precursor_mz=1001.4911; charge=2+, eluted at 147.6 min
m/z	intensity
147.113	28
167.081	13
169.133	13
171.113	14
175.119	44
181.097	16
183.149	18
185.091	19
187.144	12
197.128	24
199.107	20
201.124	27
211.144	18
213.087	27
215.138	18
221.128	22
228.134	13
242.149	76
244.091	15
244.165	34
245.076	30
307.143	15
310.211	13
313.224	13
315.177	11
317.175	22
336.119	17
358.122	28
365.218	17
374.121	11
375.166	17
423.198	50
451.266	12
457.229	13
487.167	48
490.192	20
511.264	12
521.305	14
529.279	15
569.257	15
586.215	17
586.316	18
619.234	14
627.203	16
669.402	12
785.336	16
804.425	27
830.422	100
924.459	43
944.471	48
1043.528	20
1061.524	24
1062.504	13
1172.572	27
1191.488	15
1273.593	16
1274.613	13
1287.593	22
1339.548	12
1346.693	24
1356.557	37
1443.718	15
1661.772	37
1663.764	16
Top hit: AGLVPNYDEVNPFGGPMPK
Probability: 99%
Mods: none
Theoretical neutral mass: 2000.9666 Da
Error: +0.5 ppm
Explained intensity: 32%
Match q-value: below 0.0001
Taxon: Schistosoma mansoni
Measured neutral mass: 2000.968 Da
Order not shown by the fragments: A1-L3, P5-Y7, D8-E9, P12-G14, G15-M17
Interpreted peaks:
mz,ion
147.113,y1
242.149,b3
244.165,y2
310.211,LVP internal
375.166,PNY internal
490.192,PNYD internal
529.279,y5
619.234,PNYDE internal
830.422,y8
944.471,y9
1043.528,y10
1172.572,b11
1287.593,y12
1661.772,y15

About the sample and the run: The sample material stems from Schistosoma mansoni. The enzyme used for digestion was trypsin.